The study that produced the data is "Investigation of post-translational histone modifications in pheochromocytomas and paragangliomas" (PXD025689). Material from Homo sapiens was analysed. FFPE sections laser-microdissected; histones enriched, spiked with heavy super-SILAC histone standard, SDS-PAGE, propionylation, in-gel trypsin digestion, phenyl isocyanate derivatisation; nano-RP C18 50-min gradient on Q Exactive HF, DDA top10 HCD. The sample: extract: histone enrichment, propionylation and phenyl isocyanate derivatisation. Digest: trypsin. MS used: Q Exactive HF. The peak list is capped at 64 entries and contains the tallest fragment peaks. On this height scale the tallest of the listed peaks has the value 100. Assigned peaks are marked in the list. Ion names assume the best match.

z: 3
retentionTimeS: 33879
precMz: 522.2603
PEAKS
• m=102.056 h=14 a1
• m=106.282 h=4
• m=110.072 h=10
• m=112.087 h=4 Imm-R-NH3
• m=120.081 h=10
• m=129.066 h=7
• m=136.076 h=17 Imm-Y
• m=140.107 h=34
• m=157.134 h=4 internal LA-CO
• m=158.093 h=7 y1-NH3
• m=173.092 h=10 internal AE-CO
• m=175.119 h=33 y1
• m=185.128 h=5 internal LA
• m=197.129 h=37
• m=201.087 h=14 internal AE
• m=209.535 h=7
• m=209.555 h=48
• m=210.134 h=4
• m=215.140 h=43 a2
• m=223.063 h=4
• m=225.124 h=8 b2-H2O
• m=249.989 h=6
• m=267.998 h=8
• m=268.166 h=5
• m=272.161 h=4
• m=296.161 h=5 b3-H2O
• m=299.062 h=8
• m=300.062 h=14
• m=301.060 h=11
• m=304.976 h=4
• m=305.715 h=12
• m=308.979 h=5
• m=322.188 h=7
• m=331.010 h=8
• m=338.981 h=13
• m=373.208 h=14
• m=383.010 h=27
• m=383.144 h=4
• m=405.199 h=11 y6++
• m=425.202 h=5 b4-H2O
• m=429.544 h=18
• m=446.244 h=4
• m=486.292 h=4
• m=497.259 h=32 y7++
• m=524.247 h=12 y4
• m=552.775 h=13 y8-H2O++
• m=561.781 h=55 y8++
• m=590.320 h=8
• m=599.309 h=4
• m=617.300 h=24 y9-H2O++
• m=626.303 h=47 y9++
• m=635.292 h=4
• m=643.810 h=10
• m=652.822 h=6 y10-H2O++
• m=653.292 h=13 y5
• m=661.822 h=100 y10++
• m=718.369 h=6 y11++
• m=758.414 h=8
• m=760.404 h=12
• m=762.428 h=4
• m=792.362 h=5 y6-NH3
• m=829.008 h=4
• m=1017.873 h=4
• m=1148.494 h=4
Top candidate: ELAEEK(prop)REGYER, probability 0.90
Modifications: propionylation on K6; Formula: C66H105N19O25; Precursor error: +3.9 ppm; Share of listed intensity explained: 55%; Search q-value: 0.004; Residues the ladder does not order: G9-E11